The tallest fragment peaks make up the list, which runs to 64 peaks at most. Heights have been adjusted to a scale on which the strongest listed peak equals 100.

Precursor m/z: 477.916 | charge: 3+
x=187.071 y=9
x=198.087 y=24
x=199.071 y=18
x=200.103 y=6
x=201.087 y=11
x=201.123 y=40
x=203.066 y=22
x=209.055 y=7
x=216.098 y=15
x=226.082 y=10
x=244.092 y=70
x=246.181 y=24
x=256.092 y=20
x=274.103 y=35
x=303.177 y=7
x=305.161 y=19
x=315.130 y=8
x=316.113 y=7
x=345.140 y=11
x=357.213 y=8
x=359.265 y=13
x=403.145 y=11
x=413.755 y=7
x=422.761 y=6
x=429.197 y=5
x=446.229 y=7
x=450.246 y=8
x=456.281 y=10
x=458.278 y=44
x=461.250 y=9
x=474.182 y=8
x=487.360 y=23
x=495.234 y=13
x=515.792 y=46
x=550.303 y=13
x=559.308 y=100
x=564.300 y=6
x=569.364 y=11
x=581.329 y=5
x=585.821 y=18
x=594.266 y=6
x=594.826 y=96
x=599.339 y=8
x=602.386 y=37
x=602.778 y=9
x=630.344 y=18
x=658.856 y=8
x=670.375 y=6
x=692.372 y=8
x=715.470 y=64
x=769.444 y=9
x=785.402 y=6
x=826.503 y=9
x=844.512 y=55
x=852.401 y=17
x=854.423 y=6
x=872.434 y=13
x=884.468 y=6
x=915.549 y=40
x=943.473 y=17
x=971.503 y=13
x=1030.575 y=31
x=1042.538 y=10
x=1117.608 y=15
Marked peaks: y(2)+ = 246.181 | y(3)+ = 359.265 | y(4)+ = 487.360 | y(5)+ = 602.386 | y(6)+ = 715.470 | y(7)+ = 844.512 | y(7)++ = 422.761 | y(8)+ = 915.549 | y(8)++ = 458.278 | y(9)+ = 1030.575 | y(9)++ = 515.792 | y(10)+ = 1117.608 | y(10)++ = 559.308 | y(11)++ = 594.826 | y(12)++ = 630.344 | y(13)++ = 658.856 | b(3)+ = 244.092 | b(4)+ = 315.130 | y(7)-H2O+ = 826.503 | y(7)-H2O++ = 413.755 | y(10)-H2O++ = 550.303 | y(11)-H2O++ = 585.821 | b(3)-H2O+ = 226.082 | a(3)+ = 216.098 | int. DA = 187.071 | int. GAA = 200.103 | int. AE = 201.087 | int. SD = 203.066 | int. ASD-H2O = 256.092 | int. ASD = 274.103 | int. DAE = 316.113 | int. AASD = 345.140 | int. LDK = 357.213 | int. SDAE = 403.145 | int. DAEL = 429.197 | int. DKLV = 456.281
Putative peptide: DGAASDAELDKLVK
Confidence: secure, 99%
Molecular formula: C60H102N16O24
Backbone bonds with an ion: 12 of 13
Source protein: Dolichyl-phosphate-mannose--protein mannosyltransferase (CTHT_0059600, G0SET1)
Protein's organism: Chaetomium thermophilum
Stretches of unproven order: V13-K14

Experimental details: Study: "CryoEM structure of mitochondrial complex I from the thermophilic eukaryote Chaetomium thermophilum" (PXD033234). Sample: Thermochaetoides thermophila. Sample details: material: purified mitochondrial complex I. Proteins were proteolysed with trypsin. Precursors were fragmented using HCD; instrument: Orbitrap Fusion Lumos.